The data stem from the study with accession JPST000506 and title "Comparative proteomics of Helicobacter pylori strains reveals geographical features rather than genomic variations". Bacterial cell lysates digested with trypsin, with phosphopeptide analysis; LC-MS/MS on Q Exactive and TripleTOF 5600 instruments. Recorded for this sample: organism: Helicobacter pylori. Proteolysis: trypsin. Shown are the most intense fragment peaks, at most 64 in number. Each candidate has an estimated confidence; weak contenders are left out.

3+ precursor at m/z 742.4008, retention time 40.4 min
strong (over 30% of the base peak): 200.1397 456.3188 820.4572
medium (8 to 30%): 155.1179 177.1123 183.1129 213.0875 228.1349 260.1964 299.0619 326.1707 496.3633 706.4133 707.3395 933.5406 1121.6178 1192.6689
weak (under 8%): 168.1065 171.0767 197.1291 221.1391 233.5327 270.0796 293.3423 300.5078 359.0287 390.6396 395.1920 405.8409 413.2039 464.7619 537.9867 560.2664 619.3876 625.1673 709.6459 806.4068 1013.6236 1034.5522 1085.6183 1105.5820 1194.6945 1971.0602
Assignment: NLPDLSFFVASTLNSYPVLK [fairly confident]
Modifications: none
Monoisotopic mass: 2224.1780 Da
Mass error: +1.2 ppm
Matched intensity: 75%
Bond coverage: 9 of 19
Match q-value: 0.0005
Neutral mass: 2224.181 Da
Explained peaks:
internal-PV	197.13
a(2)	200.14
internal-PD	213.09
b(2)	228.13
y(2)	260.20
internal-LPD	326.17
internal-PDLS	413.20
y(4)	456.32
y(5)	619.39
y(6)	706.41
internal-PDLSFF	707.34
y(7)	820.46
y(8)	933.54
y(10)	1121.62
y(11)	1192.67